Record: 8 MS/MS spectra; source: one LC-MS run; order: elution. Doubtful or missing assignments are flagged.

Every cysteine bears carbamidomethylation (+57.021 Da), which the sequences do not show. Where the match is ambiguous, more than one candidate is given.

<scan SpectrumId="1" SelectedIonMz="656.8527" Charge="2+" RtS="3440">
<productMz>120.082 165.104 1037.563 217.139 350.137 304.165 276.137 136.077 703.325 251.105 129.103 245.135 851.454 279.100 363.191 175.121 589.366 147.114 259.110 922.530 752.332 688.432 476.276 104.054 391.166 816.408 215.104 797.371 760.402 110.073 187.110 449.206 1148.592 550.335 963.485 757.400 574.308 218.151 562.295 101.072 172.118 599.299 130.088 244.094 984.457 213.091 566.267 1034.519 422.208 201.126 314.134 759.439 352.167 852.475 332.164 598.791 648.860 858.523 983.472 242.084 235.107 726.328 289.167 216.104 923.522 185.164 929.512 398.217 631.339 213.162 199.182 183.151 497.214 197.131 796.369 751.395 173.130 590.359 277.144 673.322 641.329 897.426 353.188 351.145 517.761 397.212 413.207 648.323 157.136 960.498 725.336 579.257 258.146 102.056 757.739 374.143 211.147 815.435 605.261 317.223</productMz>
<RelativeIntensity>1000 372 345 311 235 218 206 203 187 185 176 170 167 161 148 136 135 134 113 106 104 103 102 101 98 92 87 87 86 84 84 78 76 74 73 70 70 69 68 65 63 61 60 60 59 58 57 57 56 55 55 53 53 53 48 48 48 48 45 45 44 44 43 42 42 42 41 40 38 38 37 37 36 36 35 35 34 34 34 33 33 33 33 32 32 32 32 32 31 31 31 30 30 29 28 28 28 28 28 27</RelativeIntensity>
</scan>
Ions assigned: 101.072 (imm Q) | 102.056 (imm E) | 120.082 (imm F) | 129.103 (y1-H2O) | 130.088 (y1-NH3) | 136.077 (imm Y) | 147.114 (y1) | 258.146 (y2-H2O) | 259.110 (b2-NH3) | 276.137 (b2) | 350.137 (int(DAY)) | 363.191 (y3) | 391.166 (b3) | 449.206 (int(DAYV)) | 476.276 (y4) | 574.308 (y10-H2O^2) | 589.366 (y5) | 688.432 (y6) | 922.530 (y8) | 1037.563 (y9) | 1148.592 (y10-NH3)
Leading candidate: FQDAYVLLSEK - high, 99%

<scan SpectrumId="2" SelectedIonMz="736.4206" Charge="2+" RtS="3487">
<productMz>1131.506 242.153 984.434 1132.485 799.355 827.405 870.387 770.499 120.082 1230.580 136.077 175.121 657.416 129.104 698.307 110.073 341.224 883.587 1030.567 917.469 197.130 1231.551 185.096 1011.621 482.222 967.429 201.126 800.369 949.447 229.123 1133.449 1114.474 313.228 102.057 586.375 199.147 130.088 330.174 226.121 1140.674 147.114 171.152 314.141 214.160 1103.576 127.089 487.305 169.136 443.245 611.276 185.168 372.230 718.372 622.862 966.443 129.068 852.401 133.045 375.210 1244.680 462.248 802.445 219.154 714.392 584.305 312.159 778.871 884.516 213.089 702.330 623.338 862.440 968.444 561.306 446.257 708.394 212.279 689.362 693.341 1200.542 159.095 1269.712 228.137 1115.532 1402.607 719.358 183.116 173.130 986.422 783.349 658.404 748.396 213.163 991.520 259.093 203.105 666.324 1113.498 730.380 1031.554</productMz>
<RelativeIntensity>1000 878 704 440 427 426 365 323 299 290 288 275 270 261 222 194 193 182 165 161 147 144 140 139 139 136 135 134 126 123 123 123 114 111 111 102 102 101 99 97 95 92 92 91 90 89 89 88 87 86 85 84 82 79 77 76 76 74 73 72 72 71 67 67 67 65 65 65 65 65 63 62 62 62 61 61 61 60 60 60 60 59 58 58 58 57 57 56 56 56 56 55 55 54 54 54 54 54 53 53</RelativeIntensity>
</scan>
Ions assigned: 102.057 (imm E) | 175.121 (y1) | 185.096 (b2-H2O) | 203.105 (b2) | 314.141 (b3-H2O) | 487.305 (y4) | 586.375 (y5) | 657.416 (y6) | 702.330 (b6) | 770.499 (y7) | 883.587 (y8) | 1140.674 (y10) | 1269.712 (y11)
Leading candidate: TTEEQLLAVQAIR - fairly high, 90%

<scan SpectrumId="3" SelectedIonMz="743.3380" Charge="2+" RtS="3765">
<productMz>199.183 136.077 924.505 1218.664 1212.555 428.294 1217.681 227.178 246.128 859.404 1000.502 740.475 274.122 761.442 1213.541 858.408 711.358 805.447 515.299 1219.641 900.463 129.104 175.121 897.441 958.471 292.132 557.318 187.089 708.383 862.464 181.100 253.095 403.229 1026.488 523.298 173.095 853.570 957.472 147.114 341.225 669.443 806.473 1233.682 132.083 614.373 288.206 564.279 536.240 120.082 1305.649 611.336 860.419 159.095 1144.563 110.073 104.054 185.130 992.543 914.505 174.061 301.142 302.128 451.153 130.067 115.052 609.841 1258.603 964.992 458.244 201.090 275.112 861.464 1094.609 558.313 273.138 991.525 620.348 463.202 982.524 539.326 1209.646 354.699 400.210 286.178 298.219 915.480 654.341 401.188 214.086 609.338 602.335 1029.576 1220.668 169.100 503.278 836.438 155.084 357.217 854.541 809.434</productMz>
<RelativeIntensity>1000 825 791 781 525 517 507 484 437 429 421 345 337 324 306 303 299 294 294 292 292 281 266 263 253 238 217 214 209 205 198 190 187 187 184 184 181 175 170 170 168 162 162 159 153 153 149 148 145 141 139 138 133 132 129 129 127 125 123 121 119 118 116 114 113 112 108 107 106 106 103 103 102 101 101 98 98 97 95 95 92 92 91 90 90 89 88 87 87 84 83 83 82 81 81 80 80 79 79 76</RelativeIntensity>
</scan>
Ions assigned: 104.054 (imm M) | 129.104 (y1-H2O) | 136.077 (imm Y) | 147.114 (y1) | 159.095 (imm W) | 246.128 (a2) | 274.122 (b2) | 523.298 (y5) | 654.341 (y6) | 711.358 (y7) | 897.441 (y8) | 1026.488 (y9) | 1212.555 (y11)
Leading candidate: SWGEEWGMGGYVK - fairly high, 90%

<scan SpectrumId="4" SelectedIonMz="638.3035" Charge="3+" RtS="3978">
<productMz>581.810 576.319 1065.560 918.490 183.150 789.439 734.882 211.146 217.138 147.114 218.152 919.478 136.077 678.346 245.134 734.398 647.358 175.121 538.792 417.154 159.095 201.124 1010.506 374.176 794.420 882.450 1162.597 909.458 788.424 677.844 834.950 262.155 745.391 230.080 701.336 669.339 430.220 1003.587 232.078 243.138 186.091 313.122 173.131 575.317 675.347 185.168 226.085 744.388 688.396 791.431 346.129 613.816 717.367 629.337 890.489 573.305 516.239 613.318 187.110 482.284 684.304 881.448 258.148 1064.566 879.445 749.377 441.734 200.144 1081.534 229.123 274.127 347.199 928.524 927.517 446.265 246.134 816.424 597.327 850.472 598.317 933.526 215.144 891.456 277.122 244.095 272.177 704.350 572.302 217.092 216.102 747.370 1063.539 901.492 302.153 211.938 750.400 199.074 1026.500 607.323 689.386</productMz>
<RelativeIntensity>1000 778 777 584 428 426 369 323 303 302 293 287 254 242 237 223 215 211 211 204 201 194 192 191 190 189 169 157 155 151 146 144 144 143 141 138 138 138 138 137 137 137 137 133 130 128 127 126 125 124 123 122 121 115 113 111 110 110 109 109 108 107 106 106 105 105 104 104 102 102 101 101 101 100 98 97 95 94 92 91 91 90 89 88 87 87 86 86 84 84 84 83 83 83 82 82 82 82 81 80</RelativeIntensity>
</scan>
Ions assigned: 147.114 (y1) | 232.078 (b2) | 258.148 (y2-NH3) | 417.154 (b4) | 576.319 (y5) | 647.358 (y6) | 794.420 (y7) | 891.456 (y8-H2O) | 909.458 (y8) | 1010.506 (y9) | 1063.539 (y10-H2O) | 1081.534 (y10)
Leading candidate: ACNAVGQMATDFAPGFQK - fairly high, 90%

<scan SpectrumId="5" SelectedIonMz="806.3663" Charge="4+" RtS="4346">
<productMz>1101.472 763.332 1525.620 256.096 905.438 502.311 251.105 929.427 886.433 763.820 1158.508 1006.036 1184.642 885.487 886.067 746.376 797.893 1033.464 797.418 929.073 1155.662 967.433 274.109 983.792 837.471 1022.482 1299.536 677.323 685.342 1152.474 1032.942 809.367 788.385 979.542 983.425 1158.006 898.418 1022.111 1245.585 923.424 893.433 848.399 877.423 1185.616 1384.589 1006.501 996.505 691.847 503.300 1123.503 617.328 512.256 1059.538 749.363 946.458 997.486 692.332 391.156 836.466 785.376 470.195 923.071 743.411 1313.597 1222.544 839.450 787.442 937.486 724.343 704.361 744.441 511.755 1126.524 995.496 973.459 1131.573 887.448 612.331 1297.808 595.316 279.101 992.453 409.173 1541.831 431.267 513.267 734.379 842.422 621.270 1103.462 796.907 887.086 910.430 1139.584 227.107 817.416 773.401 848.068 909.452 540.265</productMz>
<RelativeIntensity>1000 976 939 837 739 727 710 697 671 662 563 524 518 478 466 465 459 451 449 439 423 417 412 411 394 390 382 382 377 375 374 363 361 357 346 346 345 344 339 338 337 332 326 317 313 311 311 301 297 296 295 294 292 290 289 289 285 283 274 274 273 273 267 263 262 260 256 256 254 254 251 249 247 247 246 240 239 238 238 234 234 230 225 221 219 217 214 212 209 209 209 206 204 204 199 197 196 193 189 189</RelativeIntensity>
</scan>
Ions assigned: 256.096 (b3-H2O) | 431.267 (y5) | 617.328 (y7) | 763.332 (y14^2) | 848.068 (y23^3) | 848.399 (y23^3 M+1) | 877.423 (y9) | 886.067 (y24^3) | 929.073 (y25^3) | 967.433 (y18^2) | 983.425 (y26^3) | 992.453 (y10) | 1032.942 (y19^2) | 1101.472 (y20^2) | 1152.474 (y11) | 1158.006 (y21^2) | 1158.508 (y21^2 M+1) | 1299.536 (y12) | 1384.589 (y25-NH3^2) | 1525.620 (y14)
Leading candidate: GTDYENVQIHMGTIHPEFCDEMDAGGLGK with an M+1 precursor - medium, 80%; alternatively other - very low, 20%

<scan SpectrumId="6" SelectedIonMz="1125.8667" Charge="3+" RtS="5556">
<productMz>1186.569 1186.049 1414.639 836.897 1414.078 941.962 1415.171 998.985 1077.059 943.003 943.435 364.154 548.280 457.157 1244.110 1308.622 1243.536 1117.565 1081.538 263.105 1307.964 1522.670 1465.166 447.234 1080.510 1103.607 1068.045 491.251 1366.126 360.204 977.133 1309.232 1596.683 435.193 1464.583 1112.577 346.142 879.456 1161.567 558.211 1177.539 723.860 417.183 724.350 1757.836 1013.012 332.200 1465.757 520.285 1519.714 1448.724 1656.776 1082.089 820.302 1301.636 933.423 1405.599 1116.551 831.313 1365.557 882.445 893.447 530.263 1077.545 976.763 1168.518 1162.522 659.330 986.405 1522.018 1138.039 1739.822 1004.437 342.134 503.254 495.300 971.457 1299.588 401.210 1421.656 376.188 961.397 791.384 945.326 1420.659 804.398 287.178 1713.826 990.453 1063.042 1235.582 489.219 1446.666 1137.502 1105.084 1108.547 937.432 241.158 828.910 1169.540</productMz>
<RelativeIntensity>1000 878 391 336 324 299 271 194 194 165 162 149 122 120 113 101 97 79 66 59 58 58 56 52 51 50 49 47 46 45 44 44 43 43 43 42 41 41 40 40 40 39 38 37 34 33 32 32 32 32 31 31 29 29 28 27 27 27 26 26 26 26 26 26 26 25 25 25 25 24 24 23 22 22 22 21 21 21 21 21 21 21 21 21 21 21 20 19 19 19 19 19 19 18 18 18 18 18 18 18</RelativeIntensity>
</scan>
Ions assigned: 332.200 (b3) | 342.134 (int(PDE)) | 346.142 (int(FDT-H2O)) | 360.204 (y3) | 364.154 (int(FDT)) | 376.188 (int(IFD)) | 447.234 (b4) | 457.157 (int(PDED)) | 530.263 (b5-H2O) | 548.280 (b5) | 659.330 (y12^2) | 723.860 (y13^2) | 836.897 (y15^2) | 893.447 (y16^2) | 933.423 (y8-NH3) | 941.962 (y17^2) | 986.405 (b9-H2O) | 990.453 (y9-NH3) | 998.985 (y18^2) | 1004.437 (b9) | 1080.510 (y19^2) | 1138.039 (y20^2) | 1161.567 (y11) | 1177.539 (y21-H2O^2) | 1186.569 (y21^2) | 1235.582 (y22-NH3^2) | 1299.588 (y23-H2O^2) | 1308.622 (y23^2) | 1366.126 (y24^2) | 1405.599 (y25-H2O^2) | 1414.639 (y25^2) | 1446.666 (y13) | 1465.166 (y26^2) | 1522.670 (y27^2)
Leading candidate: AIFDTPDEDPN(deam)YNPLPEERPGGFAWGEGQR - fairly high, 85%; alternatively other - very low, 15%

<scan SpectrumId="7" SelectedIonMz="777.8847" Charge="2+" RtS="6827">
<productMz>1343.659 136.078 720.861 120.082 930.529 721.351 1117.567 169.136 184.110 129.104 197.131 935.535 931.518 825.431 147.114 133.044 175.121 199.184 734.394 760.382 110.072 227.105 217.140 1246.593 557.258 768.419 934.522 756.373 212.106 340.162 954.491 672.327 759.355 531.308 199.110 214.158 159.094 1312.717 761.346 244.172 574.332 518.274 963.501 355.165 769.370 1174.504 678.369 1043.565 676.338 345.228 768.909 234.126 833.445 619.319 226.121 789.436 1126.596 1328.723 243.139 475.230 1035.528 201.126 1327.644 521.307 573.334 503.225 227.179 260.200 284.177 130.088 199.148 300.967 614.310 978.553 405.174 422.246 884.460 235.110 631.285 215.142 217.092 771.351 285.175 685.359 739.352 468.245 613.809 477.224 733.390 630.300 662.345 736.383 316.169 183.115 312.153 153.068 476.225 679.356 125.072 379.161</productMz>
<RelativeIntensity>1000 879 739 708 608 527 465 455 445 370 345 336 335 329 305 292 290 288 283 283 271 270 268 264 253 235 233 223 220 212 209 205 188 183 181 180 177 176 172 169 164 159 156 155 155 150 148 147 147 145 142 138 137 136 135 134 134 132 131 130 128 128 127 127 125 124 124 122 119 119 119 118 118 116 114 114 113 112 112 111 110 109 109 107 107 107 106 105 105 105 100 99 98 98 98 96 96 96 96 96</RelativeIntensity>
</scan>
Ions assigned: 120.082 (imm F) | 136.078 (imm Y) | 159.094 (imm W) | 175.121 (y1) | 184.110 (a2) | 212.106 (b2) | 345.228 (y3) | 531.308 (y4) | 672.327 (y10^2) | 678.369 (y5) | 720.861 (y11^2) | 769.370 (precursor-NH3^2) | 825.431 (y6) | 954.491 (y7) | 1117.567 (y8) | 1246.593 (y9) | 1343.659 (y10)
Leading candidate: NPPEYEFFWGLR - high, 99%

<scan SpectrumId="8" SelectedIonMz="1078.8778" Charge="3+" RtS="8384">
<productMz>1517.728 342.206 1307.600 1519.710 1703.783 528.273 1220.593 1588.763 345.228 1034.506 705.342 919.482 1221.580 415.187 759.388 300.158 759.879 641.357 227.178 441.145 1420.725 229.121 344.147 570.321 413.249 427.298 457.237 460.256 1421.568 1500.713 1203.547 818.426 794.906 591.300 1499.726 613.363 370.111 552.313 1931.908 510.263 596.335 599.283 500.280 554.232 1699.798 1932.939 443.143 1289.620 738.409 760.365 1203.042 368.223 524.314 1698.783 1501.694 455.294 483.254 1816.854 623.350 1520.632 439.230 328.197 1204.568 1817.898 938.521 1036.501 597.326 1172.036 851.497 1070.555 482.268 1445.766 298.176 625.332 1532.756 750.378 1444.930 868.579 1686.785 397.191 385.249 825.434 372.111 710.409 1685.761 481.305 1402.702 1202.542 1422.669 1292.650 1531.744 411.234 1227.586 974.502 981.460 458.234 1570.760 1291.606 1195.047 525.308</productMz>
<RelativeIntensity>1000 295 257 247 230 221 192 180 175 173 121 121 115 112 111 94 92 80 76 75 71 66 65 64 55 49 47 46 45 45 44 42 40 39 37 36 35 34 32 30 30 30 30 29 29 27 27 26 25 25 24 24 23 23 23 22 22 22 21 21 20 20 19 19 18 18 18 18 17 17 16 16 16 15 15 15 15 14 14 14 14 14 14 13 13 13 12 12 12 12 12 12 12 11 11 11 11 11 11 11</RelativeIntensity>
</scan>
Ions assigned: none made
Leading candidate: no peptide assigned

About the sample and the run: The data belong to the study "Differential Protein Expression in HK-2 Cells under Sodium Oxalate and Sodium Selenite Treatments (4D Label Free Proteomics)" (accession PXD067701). The material is from Homo sapiens. Sample conditions: strain: HK-2; material: cells. Digest: trypsin. Instrument used: Q Exactive. Fragmentation used: HCD.